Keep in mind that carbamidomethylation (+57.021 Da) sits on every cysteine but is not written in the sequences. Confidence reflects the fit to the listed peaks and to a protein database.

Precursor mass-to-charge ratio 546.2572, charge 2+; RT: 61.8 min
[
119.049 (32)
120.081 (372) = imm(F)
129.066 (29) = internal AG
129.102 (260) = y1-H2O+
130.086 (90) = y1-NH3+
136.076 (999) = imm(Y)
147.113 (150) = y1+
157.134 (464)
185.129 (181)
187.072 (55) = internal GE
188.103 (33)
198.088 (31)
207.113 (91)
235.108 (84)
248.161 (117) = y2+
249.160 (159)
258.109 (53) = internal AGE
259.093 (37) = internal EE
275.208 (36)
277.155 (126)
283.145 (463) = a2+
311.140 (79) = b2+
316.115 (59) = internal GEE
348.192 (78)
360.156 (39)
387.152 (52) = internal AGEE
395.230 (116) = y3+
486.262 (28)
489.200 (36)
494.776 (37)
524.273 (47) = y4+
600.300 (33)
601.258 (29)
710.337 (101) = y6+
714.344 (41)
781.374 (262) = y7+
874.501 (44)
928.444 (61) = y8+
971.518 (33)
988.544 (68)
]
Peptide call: YFAGEEFTK (firm)
Theoretical neutral mass: 1090.4971 Da
Precursor error: +2.5 ppm
Share of listed intensity explained: 67%
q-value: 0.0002
Protein match: Elongation factor G (fusA, D5REM4)
Position in protein: 225-233
Neutral mass: 1090.500 Da

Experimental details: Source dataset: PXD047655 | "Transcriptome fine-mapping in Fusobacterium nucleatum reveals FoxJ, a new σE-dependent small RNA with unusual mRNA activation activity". Species: Fusobacterium nucleatum subsp. nucleatum ATCC 23726. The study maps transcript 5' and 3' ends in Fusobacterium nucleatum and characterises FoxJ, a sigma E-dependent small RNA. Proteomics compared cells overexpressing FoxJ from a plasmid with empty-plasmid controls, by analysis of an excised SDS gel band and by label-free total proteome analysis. The sample: strain: ATCC 23726; material: cells; genome: NZ_CP028109.1. Enzyme used for proteolysis: trypsin. These are HCD spectra acquired on Orbitrap Fusion.